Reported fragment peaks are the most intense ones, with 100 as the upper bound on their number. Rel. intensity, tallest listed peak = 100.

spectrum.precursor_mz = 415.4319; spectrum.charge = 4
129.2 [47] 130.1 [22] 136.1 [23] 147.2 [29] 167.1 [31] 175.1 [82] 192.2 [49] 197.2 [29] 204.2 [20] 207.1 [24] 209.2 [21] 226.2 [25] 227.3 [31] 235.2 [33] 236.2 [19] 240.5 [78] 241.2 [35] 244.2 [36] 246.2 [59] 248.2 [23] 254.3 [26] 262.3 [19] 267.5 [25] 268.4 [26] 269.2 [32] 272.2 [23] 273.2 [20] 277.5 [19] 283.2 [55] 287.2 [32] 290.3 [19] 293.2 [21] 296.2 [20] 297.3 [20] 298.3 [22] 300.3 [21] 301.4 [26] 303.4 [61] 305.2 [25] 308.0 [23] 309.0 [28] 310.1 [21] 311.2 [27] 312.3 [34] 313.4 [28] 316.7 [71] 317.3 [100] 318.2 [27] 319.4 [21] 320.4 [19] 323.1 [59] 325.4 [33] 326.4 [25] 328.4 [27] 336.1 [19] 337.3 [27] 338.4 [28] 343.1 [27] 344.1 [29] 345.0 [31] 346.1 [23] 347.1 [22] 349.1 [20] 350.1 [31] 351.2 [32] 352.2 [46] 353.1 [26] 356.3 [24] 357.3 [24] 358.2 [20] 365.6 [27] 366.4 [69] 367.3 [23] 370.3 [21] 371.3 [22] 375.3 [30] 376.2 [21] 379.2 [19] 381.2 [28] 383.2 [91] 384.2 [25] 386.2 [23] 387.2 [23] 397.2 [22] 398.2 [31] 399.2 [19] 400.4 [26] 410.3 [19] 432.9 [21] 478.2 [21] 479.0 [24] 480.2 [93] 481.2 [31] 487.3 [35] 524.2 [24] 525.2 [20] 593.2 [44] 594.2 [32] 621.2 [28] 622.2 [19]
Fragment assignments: y1 = 175.1; y2 = 246.2; y3 = 383.2; y4 = 480.2; b4 = 478.2; b3-H3PO4 = 283.2; b3 or y7^2 = 381.2; y3 M+1 = 384.2; y4 M+1 = 481.2
First choice: GRS[Phospho]PRS[Phospho]PSGHPHAR (leaning, 75%) or GRS[Phospho]PRSPS[Phospho]GHPHAR (doubtful, 15%) or GRSPRS[Phospho]PS[Phospho]GHPHAR (doubtful, 10%)
Organism: Mus musculus | Observed mass: 1657.698 Da

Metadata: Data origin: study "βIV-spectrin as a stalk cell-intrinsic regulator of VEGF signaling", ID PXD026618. The sample was taken from Mus musculus. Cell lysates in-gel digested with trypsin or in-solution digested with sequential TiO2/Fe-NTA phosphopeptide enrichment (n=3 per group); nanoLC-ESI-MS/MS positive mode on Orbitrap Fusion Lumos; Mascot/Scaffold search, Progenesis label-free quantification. Sample details: material: endothelial cells; extract: phosphopeptide enrichment, TiO2. Spectra were acquired on Orbitrap Fusion Lumos. Fragment m/z values are accurate only to about 0.5.